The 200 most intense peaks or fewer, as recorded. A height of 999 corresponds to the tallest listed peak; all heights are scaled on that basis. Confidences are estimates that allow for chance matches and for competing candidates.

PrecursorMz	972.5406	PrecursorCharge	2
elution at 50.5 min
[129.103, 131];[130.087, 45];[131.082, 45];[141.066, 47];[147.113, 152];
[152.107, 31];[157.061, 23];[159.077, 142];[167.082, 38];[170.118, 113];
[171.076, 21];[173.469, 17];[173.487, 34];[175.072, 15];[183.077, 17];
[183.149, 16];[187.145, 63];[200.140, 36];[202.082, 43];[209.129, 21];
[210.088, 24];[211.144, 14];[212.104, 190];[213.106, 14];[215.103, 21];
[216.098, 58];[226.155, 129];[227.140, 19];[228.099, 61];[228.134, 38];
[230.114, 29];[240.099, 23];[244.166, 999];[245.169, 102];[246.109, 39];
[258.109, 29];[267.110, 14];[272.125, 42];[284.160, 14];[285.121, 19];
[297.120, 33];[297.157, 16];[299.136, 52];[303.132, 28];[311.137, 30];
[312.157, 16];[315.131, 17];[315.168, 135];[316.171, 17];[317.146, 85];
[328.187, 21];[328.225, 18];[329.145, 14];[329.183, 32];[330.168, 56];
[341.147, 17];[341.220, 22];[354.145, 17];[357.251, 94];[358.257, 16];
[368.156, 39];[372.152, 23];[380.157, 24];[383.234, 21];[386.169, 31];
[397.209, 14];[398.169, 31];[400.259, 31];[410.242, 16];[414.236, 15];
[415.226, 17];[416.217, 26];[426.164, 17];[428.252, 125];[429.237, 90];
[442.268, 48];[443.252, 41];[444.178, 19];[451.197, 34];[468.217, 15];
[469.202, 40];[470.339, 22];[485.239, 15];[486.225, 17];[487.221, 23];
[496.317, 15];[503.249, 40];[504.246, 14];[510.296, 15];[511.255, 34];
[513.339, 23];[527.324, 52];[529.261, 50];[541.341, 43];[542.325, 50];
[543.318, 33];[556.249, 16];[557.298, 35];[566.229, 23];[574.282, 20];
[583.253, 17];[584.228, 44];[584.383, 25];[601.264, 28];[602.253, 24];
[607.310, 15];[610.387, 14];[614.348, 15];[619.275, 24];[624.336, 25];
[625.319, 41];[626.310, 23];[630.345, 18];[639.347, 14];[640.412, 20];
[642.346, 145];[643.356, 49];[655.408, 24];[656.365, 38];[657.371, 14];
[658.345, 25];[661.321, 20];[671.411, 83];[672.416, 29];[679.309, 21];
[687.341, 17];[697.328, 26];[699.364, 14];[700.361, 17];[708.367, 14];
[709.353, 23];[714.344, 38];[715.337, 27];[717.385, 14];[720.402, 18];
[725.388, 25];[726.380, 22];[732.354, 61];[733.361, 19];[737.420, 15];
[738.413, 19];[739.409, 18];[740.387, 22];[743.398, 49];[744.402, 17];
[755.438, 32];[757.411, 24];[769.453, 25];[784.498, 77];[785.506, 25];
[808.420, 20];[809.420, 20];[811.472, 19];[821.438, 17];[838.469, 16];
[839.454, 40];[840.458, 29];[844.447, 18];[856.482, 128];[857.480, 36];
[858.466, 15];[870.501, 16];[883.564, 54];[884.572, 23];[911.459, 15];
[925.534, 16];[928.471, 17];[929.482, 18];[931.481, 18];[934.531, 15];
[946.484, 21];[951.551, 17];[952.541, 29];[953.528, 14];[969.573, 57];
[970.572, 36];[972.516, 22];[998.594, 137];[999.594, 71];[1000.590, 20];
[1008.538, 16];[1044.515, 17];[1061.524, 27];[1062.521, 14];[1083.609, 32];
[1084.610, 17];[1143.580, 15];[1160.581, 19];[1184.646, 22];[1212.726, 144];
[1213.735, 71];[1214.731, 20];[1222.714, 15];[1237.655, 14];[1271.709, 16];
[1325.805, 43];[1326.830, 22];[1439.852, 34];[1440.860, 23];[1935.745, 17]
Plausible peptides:
1) ASASSTNLK[hydroxyisobutyryl]DVLSNLIPK (90%)
Modified residues: hydroxyisobutyrylation on K9 | Elemental formula: C84H146N22O30 | Monoisotopic mass: 1943.0575 Da | Cleavages seen: 15 of 17 | Source protein: Citrate synthase, mitochondrial (Cs, Q9CZU6) | Observed mass: 1943.067 Da | Residues the ladder does not order: A1-S2, S5-T6
Fragment annotation: 244.166 [y2], 212.104 [b3-H2O], 147.113 [y1], 1212.726 [y10], 159.077 [b2], 998.594 [y9], 315.168 [int. LSN], 129.103 [y1-H2O], 226.155 [y2-H2O], 428.252 [int. LSNL], 245.169 [y2 isotope], 357.251 [y3], 429.237 [int. K[hydroxyisobutyryl]DV], 317.146 [b4], 671.411 [y6], 784.498 [y7], 999.594 [y9 isotope], 1213.735 [y10 isotope], 228.099 [int. SAS-H2O], 732.354 [b8], 216.098 [int. TN], 330.168 [int. K[hydroxyisobutyryl]D], 883.564 [y8], 299.136 [b4-H2O], 442.268 [int. NLK[hydroxyisobutyryl]], 141.066 [b2-H2O], 130.087 [y1-NH3], 131.082 [a2], 1325.805 [y11], 202.082 [int. SN], 443.252 [int. LK[hydroxyisobutyryl]D], 246.109 [int. SAS], 714.344 [b8-H2O], 228.134 [int. NL], 200.140 [int. NL-CO], 557.298 [int. NLK[hydroxyisobutyryl]D], 1439.852 [y12], 543.318 [int. TNLK[hydroxyisobutyryl]], 329.183 [int. TNL], 386.169 [b5-H2O], 230.114 [b3], 672.416 [y6 isotope], 303.132 [int. STN], 601.264 [b7-H2O], 1061.524 [b10], 416.217 [int. STNL], 785.506 [y7 isotope], 584.383 [y5], 619.275 [b7], 487.221 [b6-H2O], 884.572 [y8 isotope], 157.061 [int. SS-H2O], 1440.860 [y12 isotope], 470.339 [y4], 341.220 [int. NLI], 215.103 [int. DV], 946.484 [b9], 328.187 [int. DVL], 1000.590 [y9 2nd isotope], 1214.731 [y10 2nd isotope], 285.121 [int. STN-H2O], 1160.581 [b11], 733.361 [b8 isotope], 227.140 [y2-NH3], 929.482 [b9-H2O isotope], 328.225 [int. LK[hydroxyisobutyryl]], 316.171 [int. LSN isotope], 928.471 [b9-H2O], 297.157 [int. LSN-H2O], 358.257 [y3 isotope], 183.149 [int. IP-CO], 414.236 [int. VLSN], 175.072 [int. SS], 1062.521 [b10 isotope], 213.106 [b3-H2O isotope], 211.144 [int. IP]

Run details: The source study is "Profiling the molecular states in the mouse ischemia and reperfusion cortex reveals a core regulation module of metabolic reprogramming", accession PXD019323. The origin of the sample is Mus musculus. The sample was digested using trypsin. Tandem mass spectra were obtained on Q Exactive Plus by means of HCD fragmentation.